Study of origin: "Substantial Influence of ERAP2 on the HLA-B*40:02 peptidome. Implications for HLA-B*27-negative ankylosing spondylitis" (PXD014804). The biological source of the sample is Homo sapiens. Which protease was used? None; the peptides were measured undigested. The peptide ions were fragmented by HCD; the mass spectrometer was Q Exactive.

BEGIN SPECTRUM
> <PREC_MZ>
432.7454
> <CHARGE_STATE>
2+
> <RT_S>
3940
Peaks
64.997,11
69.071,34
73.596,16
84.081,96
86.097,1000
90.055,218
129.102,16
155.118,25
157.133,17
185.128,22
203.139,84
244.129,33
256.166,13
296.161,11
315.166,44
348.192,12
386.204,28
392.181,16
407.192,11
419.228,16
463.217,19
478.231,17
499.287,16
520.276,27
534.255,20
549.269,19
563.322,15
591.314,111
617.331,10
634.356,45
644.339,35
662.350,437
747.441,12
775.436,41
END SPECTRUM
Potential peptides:
* KDYLAAIA, probability 99%
Modifications: none | Monoisotopic mass: 863.4753 Da | Error: +1.1 ppm | Intensity explained: 89% | Species: Homo sapiens
Matched peaks: y1 (90.055), y2 (203.139), b2 (244.129), b3 (407.192), b4 (520.276), b5 (591.314), b5++ (296.161), b6 (662.350), b7 (775.436), y2-H2O (185.128), y3-H2O (256.166), b6-H2O (644.339), a5 (563.322), a6 (634.356), a7 (747.441), internal YLA (348.192), internal DYL (392.181), internal YLAA (419.228), internal DYLA (463.217), imm. K-NH3 (84.081), imm. L/I (86.097)